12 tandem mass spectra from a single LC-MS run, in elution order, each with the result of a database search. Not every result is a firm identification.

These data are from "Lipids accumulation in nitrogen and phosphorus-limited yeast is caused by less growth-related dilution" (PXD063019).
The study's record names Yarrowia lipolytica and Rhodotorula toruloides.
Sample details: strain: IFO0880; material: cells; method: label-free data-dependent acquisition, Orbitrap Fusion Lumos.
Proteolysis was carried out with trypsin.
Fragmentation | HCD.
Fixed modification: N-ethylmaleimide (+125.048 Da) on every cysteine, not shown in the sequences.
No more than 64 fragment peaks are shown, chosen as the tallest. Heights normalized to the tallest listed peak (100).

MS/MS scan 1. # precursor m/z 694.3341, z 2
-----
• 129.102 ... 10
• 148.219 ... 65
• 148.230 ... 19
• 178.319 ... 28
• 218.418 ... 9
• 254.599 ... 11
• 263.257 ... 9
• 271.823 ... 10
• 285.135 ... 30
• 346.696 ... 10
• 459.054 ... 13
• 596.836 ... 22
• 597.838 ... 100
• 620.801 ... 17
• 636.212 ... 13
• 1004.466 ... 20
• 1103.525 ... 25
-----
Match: FHVDAEREEQK (strong, 90%)
Molecular formula: C59H90N18O21; Intensity explained: 25%; Cleavages seen: 3 of 10; Neutral mass: 1386.654 Da
Fragment annotation:
-----
• 129.102 ... 10 = y1-H2O
• 148.219 ... 65 = ?
• 148.230 ... 19 = ?
• 178.319 ... 28 = ?
• 218.418 ... 9 = ?
• 254.599 ... 11 = ?
• 263.257 ... 9 = ?
• 271.823 ... 10 = ?
• 285.135 ... 30 = b2
• 346.696 ... 10 = ?
• 459.054 ... 13 = ?
• 596.836 ... 22 = ?
• 597.838 ... 100 = ?
• 620.801 ... 17 = y10^2
• 636.212 ... 13 = ?
• 1004.466 ... 20 = y8
• 1103.525 ... 25 = y9
-----

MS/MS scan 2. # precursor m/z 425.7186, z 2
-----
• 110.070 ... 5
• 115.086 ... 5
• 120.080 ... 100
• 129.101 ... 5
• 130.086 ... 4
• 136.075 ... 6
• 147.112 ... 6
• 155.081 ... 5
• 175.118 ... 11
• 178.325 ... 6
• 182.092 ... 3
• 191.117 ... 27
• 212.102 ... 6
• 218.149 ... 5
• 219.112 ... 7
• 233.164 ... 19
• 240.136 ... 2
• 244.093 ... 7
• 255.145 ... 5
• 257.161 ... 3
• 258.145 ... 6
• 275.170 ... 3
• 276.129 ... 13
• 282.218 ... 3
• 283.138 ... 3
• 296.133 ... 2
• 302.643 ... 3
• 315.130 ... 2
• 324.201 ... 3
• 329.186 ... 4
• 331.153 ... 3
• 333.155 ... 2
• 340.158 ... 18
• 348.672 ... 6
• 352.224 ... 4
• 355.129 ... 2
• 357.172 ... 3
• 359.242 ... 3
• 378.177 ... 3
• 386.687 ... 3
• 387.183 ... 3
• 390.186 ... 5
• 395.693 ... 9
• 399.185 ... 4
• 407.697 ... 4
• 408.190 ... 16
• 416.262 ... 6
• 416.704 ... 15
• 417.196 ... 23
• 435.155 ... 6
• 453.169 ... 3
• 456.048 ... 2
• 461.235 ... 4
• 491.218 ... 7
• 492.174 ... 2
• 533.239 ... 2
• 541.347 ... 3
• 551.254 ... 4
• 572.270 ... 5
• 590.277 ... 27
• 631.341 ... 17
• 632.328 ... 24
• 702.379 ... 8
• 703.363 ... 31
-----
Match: FLDDVNK (weak, 40%)
Neutral mass: 849.423 Da
Fragment annotation:
-----
• 110.070 ... 5 = ?
• 115.086 ... 5 = ?
• 120.080 ... 100 = Imm-F
• 129.101 ... 5 = y1-H2O
• 130.086 ... 4 = y1-NH3
• 136.075 ... 6 = ?
• 147.112 ... 6 = y1
• 155.081 ... 5 = ?
• 175.118 ... 11 = ?
• 178.325 ... 6 = ?
• 182.092 ... 3 = ?
• 191.117 ... 27 = ?
• 212.102 ... 6 = ?
• 218.149 ... 5 = ?
• 219.112 ... 7 = ?
• 233.164 ... 19 = a2
• 240.136 ... 2 = ?
• 244.093 ... 7 = ?
• 255.145 ... 5 = ?
• 257.161 ... 3 = ?
• 258.145 ... 6 = ?
• 275.170 ... 3 = ?
• 276.129 ... 13 = ?
• 282.218 ... 3 = ?
• 283.138 ... 3 = ?
• 296.133 ... 2 = ?
• 302.643 ... 3 = ?
• 315.130 ... 2 = ?
• 324.201 ... 3 = ?
• 329.186 ... 4 = ?
• 331.153 ... 3 = ?
• 333.155 ... 2 = ?
• 340.158 ... 18 = ?
• 348.672 ... 6 = ?
• 352.224 ... 4 = ?
• 355.129 ... 2 = ?
• 357.172 ... 3 = ?
• 359.242 ... 3 = ?
• 378.177 ... 3 = ?
• 386.687 ... 3 = ?
• 387.183 ... 3 = ?
• 390.186 ... 5 = ?
• 395.693 ... 9 = ?
• 399.185 ... 4 = ?
• 407.697 ... 4 = ?
• 408.190 ... 16 = ?
• 416.262 ... 6 = ?
• 416.704 ... 15 = ?
• 417.196 ... 23 = ?
• 435.155 ... 6 = ?
• 453.169 ... 3 = ?
• 456.048 ... 2 = ?
• 461.235 ... 4 = ?
• 491.218 ... 7 = b4
• 492.174 ... 2 = ?
• 533.239 ... 2 = ?
• 541.347 ... 3 = ?
• 551.254 ... 4 = ?
• 572.270 ... 5 = b5-H2O
• 590.277 ... 27 = b5
• 631.341 ... 17 = ?
• 632.328 ... 24 = ?
• 702.379 ... 8 = ?
• 703.363 ... 31 = y6
-----

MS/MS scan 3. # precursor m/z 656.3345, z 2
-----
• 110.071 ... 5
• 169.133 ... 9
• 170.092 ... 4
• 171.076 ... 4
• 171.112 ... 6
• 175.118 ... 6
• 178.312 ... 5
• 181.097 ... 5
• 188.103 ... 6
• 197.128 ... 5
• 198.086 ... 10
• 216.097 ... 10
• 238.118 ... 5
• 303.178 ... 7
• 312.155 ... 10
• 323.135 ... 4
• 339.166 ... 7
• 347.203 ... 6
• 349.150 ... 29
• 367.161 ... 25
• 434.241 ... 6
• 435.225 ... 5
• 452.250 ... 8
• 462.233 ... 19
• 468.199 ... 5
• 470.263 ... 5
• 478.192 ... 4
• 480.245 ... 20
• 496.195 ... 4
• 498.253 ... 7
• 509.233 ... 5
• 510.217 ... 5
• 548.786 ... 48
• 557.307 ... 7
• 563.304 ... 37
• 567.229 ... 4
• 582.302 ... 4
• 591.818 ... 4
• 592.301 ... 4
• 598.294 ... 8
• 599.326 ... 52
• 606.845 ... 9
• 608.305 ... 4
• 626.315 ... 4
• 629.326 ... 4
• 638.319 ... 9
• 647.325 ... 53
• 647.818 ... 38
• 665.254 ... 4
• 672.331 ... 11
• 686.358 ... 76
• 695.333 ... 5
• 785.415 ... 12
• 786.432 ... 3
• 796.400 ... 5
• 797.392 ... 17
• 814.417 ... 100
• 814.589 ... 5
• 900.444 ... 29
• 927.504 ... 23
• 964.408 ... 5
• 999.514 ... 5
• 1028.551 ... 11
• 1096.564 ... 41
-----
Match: EGPTLQSPAQQR (very strong, 99%)
Molecular formula: C54H90N18O20; Intensity explained: 59%; Cleavages seen: 9 of 11; Neutral mass: 1310.654 Da
Fragment annotation:
-----
• 110.071 ... 5 = ?
• 169.133 ... 9 = ?
• 170.092 ... 4 = ?
• 171.076 ... 4 = ?
• 171.112 ... 6 = ?
• 175.118 ... 6 = y1
• 178.312 ... 5 = ?
• 181.097 ... 5 = ?
• 188.103 ... 6 = QS-CO internal
• 197.128 ... 5 = ?
• 198.086 ... 10 = QS-H2O internal
• 216.097 ... 10 = QS internal
• 238.118 ... 5 = ?
• 303.178 ... 7 = y2
• 312.155 ... 10 = ?
• 323.135 ... 4 = ?
• 339.166 ... 7 = ?
• 347.203 ... 6 = ?
• 349.150 ... 29 = ?
• 367.161 ... 25 = b4-H2O
• 434.241 ... 6 = ?
• 435.225 ... 5 = ?
• 452.250 ... 8 = ?
• 462.233 ... 19 = ?
• 468.199 ... 5 = ?
• 470.263 ... 5 = a5
• 478.192 ... 4 = ?
• 480.245 ... 20 = b5-H2O
• 496.195 ... 4 = ?
• 498.253 ... 7 = b5
• 509.233 ... 5 = ?
• 510.217 ... 5 = ?
• 548.786 ... 48 = ?
• 557.307 ... 7 = ?
• 563.304 ... 37 = y10^2
• 567.229 ... 4 = ?
• 582.302 ... 4 = y5-NH3
• 591.818 ... 4 = y11^2
• 592.301 ... 4 = ?
• 598.294 ... 8 = ?
• 599.326 ... 52 = y5
• 606.845 ... 9 = ?
• 608.305 ... 4 = b6-H2O
• 626.315 ... 4 = b6
• 629.326 ... 4 = ?
• 638.319 ... 9 = ?
• 647.325 ... 53 = prec-H2O^2
• 647.818 ... 38 = prec-NH3^2
• 665.254 ... 4 = ?
• 672.331 ... 11 = ?
• 686.358 ... 76 = y6
• 695.333 ... 5 = b7-H2O
• 785.415 ... 12 = ?
• 786.432 ... 3 = ?
• 796.400 ... 5 = y7-H2O
• 797.392 ... 17 = y7-NH3
• 814.417 ... 100 = y7
• 814.589 ... 5 = ?
• 900.444 ... 29 = ?
• 927.504 ... 23 = y8
• 964.408 ... 5 = ?
• 999.514 ... 5 = ?
• 1028.551 ... 11 = y9
• 1096.564 ... 41 = ?
-----

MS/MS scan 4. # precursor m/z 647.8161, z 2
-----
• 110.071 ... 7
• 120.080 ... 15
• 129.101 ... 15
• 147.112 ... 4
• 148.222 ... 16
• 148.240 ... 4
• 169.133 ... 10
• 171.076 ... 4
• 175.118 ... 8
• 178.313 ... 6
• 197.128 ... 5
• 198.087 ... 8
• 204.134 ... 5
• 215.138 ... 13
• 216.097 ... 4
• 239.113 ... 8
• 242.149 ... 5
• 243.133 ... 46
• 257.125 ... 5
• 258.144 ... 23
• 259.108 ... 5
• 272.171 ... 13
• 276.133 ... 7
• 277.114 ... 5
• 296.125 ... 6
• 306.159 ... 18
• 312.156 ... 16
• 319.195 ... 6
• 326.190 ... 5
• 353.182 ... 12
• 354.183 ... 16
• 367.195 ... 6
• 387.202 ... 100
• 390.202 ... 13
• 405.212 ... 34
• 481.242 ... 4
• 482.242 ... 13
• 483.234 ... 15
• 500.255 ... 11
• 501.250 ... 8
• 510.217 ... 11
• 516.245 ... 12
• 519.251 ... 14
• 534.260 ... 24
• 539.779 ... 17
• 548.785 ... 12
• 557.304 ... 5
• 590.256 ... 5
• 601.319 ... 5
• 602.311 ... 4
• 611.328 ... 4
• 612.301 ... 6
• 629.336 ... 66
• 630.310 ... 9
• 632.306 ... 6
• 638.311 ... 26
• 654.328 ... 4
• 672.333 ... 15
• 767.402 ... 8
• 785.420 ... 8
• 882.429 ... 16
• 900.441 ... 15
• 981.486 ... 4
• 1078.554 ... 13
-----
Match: unassigned
Neutral mass: 1293.618 Da

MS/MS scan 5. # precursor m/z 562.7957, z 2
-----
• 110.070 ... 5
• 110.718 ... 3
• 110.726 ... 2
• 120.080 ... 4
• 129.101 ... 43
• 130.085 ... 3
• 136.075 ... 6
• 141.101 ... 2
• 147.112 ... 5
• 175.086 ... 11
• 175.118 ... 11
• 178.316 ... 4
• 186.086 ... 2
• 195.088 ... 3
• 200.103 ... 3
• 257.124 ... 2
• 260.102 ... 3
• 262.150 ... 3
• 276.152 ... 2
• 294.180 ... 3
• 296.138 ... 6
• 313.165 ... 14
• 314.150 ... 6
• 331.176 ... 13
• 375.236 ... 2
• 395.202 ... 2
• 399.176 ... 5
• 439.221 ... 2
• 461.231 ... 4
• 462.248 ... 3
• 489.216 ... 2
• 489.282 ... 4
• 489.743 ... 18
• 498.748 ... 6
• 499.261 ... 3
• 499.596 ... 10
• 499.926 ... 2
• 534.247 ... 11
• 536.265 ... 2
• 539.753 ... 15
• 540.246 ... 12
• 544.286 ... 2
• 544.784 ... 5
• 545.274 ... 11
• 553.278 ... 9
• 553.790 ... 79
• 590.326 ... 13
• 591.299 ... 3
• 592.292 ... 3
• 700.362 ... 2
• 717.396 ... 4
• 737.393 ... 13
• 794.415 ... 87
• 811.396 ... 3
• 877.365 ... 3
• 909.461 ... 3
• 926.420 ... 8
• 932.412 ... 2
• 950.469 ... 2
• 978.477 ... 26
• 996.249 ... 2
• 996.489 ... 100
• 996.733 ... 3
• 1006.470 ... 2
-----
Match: unknown
Neutral mass: 1123.577 Da

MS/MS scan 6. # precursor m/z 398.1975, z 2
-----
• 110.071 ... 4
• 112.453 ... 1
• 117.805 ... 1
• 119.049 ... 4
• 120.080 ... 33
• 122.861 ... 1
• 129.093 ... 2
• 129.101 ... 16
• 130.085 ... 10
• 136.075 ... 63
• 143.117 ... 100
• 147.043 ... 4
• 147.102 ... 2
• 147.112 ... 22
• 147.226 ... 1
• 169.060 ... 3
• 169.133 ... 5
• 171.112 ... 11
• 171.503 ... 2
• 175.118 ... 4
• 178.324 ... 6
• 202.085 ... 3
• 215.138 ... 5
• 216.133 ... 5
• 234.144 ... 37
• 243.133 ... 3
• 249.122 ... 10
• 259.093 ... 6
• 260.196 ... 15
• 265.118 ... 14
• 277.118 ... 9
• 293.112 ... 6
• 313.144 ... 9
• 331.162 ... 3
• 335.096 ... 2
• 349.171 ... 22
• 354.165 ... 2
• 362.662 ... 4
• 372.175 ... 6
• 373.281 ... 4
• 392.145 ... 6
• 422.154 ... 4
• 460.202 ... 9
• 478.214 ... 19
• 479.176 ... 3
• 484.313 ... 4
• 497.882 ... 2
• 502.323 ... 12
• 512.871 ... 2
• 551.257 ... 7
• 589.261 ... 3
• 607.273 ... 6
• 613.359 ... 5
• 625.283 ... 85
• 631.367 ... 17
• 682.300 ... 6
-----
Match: GLFEDSK (weak, 55%) / GIFEDSK (very weak, 30%)
These differ only by I and L, which have the same mass.
Neutral mass: 794.380 Da
Fragment annotation (best match):
-----
• 110.071 ... 4 = ?
• 112.453 ... 1 = ?
• 117.805 ... 1 = ?
• 119.049 ... 4 = ?
• 120.080 ... 33 = Imm-F
• 122.861 ... 1 = ?
• 129.093 ... 2 = ?
• 129.101 ... 16 = y1-H2O
• 130.085 ... 10 = y1-NH3
• 136.075 ... 63 = ?
• 143.117 ... 100 = a2
• 147.043 ... 4 = ?
• 147.102 ... 2 = ?
• 147.112 ... 22 = y1
• 147.226 ... 1 = ?
• 169.060 ... 3 = ?
• 169.133 ... 5 = ?
• 171.112 ... 11 = b2
• 171.503 ... 2 = ?
• 175.118 ... 4 = ?
• 178.324 ... 6 = ?
• 202.085 ... 3 = ?
• 215.138 ... 5 = ?
• 216.133 ... 5 = y2-H2O
• 234.144 ... 37 = y2
• 243.133 ... 3 = ?
• 249.122 ... 10 = FE-CO internal
• 259.093 ... 6 = ?
• 260.196 ... 15 = ?
• 265.118 ... 14 = ?
• 277.118 ... 9 = FE internal
• 293.112 ... 6 = ?
• 313.144 ... 9 = y5^2
• 331.162 ... 3 = y3-H2O
• 335.096 ... 2 = ?
• 349.171 ... 22 = y3
• 354.165 ... 2 = ?
• 362.662 ... 4 = ?
• 372.175 ... 6 = ?
• 373.281 ... 4 = ?
• 392.145 ... 6 = FED internal
• 422.154 ... 4 = ?
• 460.202 ... 9 = y4-H2O
• 478.214 ... 19 = y4
• 479.176 ... 3 = FEDS internal
• 484.313 ... 4 = ?
• 497.882 ... 2 = ?
• 502.323 ... 12 = ?
• 512.871 ... 2 = ?
• 551.257 ... 7 = ?
• 589.261 ... 3 = ?
• 607.273 ... 6 = y5-H2O
• 613.359 ... 5 = ?
• 625.283 ... 85 = y5
• 631.367 ... 17 = ?
• 682.300 ... 6 = ?
-----

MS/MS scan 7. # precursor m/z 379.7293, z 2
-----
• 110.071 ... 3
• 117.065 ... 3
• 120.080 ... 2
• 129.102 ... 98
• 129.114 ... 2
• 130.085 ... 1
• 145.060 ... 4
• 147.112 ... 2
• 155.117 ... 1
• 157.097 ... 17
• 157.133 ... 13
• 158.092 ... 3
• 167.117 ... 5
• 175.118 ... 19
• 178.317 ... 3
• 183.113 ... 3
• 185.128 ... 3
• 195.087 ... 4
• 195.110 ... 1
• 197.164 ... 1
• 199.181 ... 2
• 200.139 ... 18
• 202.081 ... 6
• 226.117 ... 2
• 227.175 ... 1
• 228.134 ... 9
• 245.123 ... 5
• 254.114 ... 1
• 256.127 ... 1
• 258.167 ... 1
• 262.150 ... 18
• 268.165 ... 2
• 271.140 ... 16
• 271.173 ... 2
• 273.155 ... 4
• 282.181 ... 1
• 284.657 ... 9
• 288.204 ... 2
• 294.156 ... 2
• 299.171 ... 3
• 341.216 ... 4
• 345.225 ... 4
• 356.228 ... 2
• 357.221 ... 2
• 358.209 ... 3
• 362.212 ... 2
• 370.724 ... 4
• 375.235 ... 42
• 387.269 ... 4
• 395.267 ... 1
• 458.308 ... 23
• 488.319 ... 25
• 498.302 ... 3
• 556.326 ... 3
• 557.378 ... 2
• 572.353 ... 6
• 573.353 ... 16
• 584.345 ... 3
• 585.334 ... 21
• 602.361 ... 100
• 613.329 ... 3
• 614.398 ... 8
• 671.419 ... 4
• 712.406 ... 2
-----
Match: GVNLLSR (moderate, 75%)
Neutral mass: 757.444 Da
Fragment annotation:
-----
• 110.071 ... 3 = ?
• 117.065 ... 3 = ?
• 120.080 ... 2 = ?
• 129.102 ... 98 = a2
• 129.114 ... 2 = Imm-R
• 130.085 ... 1 = ?
• 145.060 ... 4 = ?
• 147.112 ... 2 = ?
• 155.117 ... 1 = ?
• 157.097 ... 17 = b2
• 157.133 ... 13 = ?
• 158.092 ... 3 = y1-NH3
• 167.117 ... 5 = ?
• 175.118 ... 19 = y1
• 178.317 ... 3 = ?
• 183.113 ... 3 = ?
• 185.128 ... 3 = ?
• 195.087 ... 4 = ?
• 195.110 ... 1 = ?
• 197.164 ... 1 = ?
• 199.181 ... 2 = LL-CO internal
• 200.139 ... 18 = NL-CO internal
• 202.081 ... 6 = ?
• 226.117 ... 2 = ?
• 227.175 ... 1 = LL internal
• 228.134 ... 9 = NL internal
• 245.123 ... 5 = y2-NH3
• 254.114 ... 1 = b3-NH3
• 256.127 ... 1 = ?
• 258.167 ... 1 = ?
• 262.150 ... 18 = y2
• 268.165 ... 2 = ?
• 271.140 ... 16 = b3
• 271.173 ... 2 = ?
• 273.155 ... 4 = ?
• 282.181 ... 1 = ?
• 284.657 ... 9 = ?
• 288.204 ... 2 = ?
• 294.156 ... 2 = ?
• 299.171 ... 3 = ?
• 341.216 ... 4 = NLL internal
• 345.225 ... 4 = ?
• 356.228 ... 2 = ?
• 357.221 ... 2 = y3-H2O
• 358.209 ... 3 = y3-NH3
• 362.212 ... 2 = ?
• 370.724 ... 4 = prec-H2O^2
• 375.235 ... 42 = y3
• 387.269 ... 4 = ?
• 395.267 ... 1 = ?
• 458.308 ... 23 = ?
• 488.319 ... 25 = y4
• 498.302 ... 3 = ?
• 556.326 ... 3 = ?
• 557.378 ... 2 = ?
• 572.353 ... 6 = ?
• 573.353 ... 16 = ?
• 584.345 ... 3 = b6
• 585.334 ... 21 = y5-NH3
• 602.361 ... 100 = y5
• 613.329 ... 3 = ?
• 614.398 ... 8 = ?
• 671.419 ... 4 = ?
• 712.406 ... 2 = ?
-----

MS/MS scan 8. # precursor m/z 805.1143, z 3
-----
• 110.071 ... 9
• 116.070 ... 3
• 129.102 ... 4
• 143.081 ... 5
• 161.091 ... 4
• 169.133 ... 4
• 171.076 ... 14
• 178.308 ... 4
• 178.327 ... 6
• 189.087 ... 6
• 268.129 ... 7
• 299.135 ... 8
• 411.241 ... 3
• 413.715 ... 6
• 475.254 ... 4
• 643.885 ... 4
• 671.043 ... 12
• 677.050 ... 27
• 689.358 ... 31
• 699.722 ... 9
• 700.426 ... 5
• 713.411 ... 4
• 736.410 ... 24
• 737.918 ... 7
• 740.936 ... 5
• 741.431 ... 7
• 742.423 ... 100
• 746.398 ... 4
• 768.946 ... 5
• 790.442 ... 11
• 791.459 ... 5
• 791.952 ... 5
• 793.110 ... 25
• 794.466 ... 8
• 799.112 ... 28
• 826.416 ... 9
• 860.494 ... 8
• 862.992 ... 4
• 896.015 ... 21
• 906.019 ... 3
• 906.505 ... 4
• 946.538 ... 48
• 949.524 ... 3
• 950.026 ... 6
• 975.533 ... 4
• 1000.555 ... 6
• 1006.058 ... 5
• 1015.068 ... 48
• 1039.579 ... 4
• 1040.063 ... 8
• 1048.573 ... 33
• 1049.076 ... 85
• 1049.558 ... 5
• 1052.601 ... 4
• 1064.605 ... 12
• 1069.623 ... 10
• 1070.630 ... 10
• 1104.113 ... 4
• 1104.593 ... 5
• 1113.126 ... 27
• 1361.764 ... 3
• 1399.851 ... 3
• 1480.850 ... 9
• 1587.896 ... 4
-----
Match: no reliable match
Neutral mass: 2412.321 Da

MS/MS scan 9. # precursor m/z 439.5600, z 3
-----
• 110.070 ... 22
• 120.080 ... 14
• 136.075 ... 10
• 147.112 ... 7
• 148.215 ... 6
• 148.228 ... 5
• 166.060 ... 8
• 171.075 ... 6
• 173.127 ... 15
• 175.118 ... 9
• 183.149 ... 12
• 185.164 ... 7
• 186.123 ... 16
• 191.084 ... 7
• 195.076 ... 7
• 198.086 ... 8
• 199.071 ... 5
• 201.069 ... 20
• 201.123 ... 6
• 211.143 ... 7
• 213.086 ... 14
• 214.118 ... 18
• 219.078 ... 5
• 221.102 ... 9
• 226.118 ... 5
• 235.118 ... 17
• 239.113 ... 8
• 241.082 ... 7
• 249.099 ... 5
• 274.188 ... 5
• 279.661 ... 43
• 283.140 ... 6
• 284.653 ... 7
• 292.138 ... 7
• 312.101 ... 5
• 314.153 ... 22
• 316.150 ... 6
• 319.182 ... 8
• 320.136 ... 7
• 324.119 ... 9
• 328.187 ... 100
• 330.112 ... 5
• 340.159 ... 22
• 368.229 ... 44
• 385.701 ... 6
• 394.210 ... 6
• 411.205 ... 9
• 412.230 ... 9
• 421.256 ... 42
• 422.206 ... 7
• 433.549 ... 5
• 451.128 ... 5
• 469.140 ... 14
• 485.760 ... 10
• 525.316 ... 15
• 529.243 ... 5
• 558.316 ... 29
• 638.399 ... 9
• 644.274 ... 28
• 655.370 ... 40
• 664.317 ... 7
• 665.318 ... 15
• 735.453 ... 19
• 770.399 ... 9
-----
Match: not identified
Neutral mass: 1315.658 Da

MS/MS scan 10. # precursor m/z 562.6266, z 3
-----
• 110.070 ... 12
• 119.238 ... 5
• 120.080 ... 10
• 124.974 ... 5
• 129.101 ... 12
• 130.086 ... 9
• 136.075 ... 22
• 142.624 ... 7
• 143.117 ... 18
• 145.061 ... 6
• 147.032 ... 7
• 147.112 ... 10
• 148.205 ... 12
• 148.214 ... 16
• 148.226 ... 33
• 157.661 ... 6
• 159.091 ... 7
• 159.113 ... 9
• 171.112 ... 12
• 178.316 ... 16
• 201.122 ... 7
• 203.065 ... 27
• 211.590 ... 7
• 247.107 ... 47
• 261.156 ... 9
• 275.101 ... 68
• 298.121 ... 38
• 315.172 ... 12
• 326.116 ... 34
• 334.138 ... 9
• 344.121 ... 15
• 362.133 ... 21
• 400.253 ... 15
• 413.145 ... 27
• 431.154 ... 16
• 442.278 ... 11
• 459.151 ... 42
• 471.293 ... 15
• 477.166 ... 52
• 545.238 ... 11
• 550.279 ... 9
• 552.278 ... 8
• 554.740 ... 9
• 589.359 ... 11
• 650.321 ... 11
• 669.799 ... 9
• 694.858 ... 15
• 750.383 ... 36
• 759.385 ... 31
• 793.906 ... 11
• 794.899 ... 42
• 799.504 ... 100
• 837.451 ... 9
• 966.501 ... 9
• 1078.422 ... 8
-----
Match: unknown
Neutral mass: 1684.858 Da

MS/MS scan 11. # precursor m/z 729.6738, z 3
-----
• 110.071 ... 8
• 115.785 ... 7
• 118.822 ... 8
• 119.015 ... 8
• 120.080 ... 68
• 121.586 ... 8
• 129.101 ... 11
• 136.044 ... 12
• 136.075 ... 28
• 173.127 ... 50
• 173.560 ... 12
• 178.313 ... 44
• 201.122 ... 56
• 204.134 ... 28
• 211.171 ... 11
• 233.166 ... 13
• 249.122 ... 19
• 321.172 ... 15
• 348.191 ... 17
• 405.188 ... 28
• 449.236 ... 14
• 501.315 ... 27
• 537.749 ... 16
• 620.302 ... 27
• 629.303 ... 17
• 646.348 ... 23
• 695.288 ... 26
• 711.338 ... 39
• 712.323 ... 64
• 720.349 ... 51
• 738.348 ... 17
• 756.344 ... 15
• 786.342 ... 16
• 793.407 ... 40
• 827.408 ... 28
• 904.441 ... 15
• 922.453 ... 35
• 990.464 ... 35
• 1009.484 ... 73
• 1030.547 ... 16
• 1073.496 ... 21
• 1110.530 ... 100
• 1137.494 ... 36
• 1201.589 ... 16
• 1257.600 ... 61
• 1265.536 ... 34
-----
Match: QHGFQNPLQM[+15.9949]YDYFLNR (strong, 90%)
Molecular formula: C99H139N27O28S; Intensity explained: 30%; Cleavages seen: 6 of 16; Neutral mass: 2186.000 Da
Fragment annotation:
-----
• 110.071 ... 8 = Imm-H
• 115.785 ... 7 = ?
• 118.822 ... 8 = ?
• 119.015 ... 8 = ?
• 120.080 ... 68 = Imm-F
• 121.586 ... 8 = ?
• 129.101 ... 11 = ?
• 136.044 ... 12 = ?
• 136.075 ... 28 = Imm-Y
• 173.127 ... 50 = ?
• 173.560 ... 12 = ?
• 178.313 ... 44 = ?
• 201.122 ... 56 = ?
• 204.134 ... 28 = ?
• 211.171 ... 11 = ?
• 233.166 ... 13 = ?
• 249.122 ... 19 = ?
• 321.172 ... 15 = ?
• 348.191 ... 17 = ?
• 405.188 ... 28 = b7^2
• 449.236 ... 14 = ?
• 501.315 ... 27 = ?
• 537.749 ... 16 = ?
• 620.302 ... 27 = ?
• 629.303 ... 17 = ?
• 646.348 ... 23 = ?
• 695.288 ... 26 = b6-NH3
• 711.338 ... 39 = ?
• 712.323 ... 64 = b6
• 720.349 ... 51 = ?
• 738.348 ... 17 = y11^2
• 756.344 ... 15 = ?
• 786.342 ... 16 = ?
• 793.407 ... 40 = ?
• 827.408 ... 28 = y6
• 904.441 ... 15 = b8-H2O
• 922.453 ... 35 = b8
• 990.464 ... 35 = y7
• 1009.484 ... 73 = ?
• 1030.547 ... 16 = ?
• 1073.496 ... 21 = ?
• 1110.530 ... 100 = ?
• 1137.494 ... 36 = y8
• 1201.589 ... 16 = ?
• 1257.600 ... 61 = ?
• 1265.536 ... 34 = ?
-----

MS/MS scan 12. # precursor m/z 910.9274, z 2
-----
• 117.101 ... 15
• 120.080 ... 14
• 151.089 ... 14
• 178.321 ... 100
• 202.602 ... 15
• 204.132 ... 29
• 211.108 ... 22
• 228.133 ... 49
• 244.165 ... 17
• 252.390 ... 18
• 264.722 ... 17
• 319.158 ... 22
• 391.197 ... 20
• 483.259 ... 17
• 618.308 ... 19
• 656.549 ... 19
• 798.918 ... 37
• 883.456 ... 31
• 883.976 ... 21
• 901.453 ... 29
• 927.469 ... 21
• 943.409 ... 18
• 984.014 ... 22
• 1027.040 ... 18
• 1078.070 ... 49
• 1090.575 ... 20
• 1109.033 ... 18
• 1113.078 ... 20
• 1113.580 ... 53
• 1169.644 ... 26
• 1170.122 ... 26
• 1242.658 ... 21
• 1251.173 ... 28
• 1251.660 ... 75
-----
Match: no confident match
Neutral mass: 1819.840 Da